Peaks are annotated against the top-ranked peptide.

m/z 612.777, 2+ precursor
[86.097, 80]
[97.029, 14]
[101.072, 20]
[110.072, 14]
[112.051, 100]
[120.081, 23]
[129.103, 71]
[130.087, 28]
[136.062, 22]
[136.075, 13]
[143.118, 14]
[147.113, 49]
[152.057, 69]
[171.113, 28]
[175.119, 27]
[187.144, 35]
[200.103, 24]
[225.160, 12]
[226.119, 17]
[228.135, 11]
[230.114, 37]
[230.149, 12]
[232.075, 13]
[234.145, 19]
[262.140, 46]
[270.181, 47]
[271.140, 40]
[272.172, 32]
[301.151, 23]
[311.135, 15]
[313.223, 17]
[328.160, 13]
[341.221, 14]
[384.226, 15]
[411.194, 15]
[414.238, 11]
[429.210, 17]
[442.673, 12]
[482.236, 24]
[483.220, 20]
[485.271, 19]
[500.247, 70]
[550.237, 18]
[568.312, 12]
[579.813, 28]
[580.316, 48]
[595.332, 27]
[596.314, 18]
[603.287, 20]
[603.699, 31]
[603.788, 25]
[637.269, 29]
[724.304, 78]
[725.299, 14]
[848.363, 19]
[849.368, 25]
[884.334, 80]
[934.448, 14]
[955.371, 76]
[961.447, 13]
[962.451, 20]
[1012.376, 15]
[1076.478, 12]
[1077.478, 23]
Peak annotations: y1 = 175.119, y5 = 550.237, y6 = 637.269, y7 = 724.304, y8 = 884.334, y8^2 = 442.673, y9 = 955.371, b2 = 171.113, b3 = 270.181, b4 = 341.221, a2 = 143.118, a4 = 313.223, int GVA = 228.135, immonium L/I = 86.097
Best match: LGVAC[Carbamidomethyl]SSGSAC[Carbamidomethyl]R 0.99
Modified residues: carbamidomethylation on C5 and carbamidomethylation on C11
Chemical formula: C46H81N17O18S2
Intensity explained: 29%
Bond coverage: 7 of 11
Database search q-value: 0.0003

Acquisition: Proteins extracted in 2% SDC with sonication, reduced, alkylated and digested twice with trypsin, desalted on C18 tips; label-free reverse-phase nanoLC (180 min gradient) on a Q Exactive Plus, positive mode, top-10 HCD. Sample conditions: organism: Synechococcus; treatment: cyanophage infection. The protease here was trypsin. MS/MS fragmentation: HCD.